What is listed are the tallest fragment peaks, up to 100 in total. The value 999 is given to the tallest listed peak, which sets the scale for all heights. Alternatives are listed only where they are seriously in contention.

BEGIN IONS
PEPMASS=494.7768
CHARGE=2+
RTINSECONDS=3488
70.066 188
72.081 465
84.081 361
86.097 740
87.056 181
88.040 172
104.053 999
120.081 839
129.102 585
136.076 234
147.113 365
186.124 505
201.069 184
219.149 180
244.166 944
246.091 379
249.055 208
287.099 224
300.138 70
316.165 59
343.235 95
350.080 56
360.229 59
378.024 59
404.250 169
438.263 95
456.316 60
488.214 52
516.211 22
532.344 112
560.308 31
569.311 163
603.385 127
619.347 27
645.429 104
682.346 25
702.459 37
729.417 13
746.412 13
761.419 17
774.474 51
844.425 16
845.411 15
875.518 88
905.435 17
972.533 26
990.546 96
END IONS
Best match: DGNVFLVPK, 99%
Molecular formula: C46H73N11O13
Theoretical neutral mass: 987.5389 Da
Matched intensity: 57%
Backbone bonds with an ion: 6 of 8
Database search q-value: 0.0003
Source protein: Nuclear factor erythroid 2-related factor 2 (Nfe2l2, Q60795)
Species: Mus musculus
Peak annotations: {"y2": 244.166, "immonium F": 120.081, "immonium L/I": 86.097, "y1-H2O": 129.102, "immonium V": 72.081, "y1": 147.113, "immonium K-NH3": 84.081, "b3": 287.099, "immonium P": 70.066, "immonium N": 87.056, "a1": 88.040, "y5": 603.385, "y3": 343.235, "y4": 456.316, "int VFL": 360.229, "y6": 702.459, "b5-NH3": 516.211}
Probable co-eluting peptide: MNVFDTELKGLSK, 3+, precursor 494.59. Ions: b2 246.091, y4 404.250, y5 532.344, y6 645.429, y7 774.474, y8 875.518, y9 990.546

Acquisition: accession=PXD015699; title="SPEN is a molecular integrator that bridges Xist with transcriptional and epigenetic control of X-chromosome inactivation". Species: Mus musculus. The sample: material: nuclear extract; extract: GFP-trap immunoprecipitate. The peptides result from digestion with trypsin. The spectra come from Q Exactive HF-X, and fragmentation was by HCD.